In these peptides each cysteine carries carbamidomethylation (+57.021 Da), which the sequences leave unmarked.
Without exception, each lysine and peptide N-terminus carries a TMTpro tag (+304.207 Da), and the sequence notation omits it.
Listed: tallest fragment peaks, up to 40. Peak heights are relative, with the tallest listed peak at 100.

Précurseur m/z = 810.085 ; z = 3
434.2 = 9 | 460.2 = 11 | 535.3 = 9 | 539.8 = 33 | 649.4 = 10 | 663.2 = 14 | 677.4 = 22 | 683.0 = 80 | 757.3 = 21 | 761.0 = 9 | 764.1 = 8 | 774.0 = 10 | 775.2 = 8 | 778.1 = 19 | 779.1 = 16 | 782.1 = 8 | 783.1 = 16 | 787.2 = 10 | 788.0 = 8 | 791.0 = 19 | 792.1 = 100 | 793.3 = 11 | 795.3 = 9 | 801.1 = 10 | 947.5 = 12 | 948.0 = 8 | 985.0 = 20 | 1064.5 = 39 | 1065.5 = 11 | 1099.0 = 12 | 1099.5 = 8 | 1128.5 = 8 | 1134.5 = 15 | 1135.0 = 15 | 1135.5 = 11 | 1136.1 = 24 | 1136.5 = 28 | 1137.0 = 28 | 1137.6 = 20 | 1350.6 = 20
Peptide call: DDTTIVDGGGN[+0.9840]KADVEGR
Est. probability: 65%
Neutral mass: 2427.233 Da
Interpreted peaks:
mz,ion
683.0,y11^2
1064.5,b7
539.8,y7^2
1350.6,b11
985.0,b14^2
947.5,y16^2
1099.0,b16^2
460.2,y4
1065.5,b7 isotope
535.3,b2

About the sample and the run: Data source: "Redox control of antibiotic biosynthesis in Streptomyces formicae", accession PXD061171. Sample: Streptomyces formicae. Recorded for this sample: material: whole-cell biomass; medium: SFM agar; time: 5 days growth. The protease used was trypsin. Spectra were recorded on Orbitrap Eclipse using CID fragmentation. Low-resolution MS/MS; allow 0.5 m/z on fragment masses.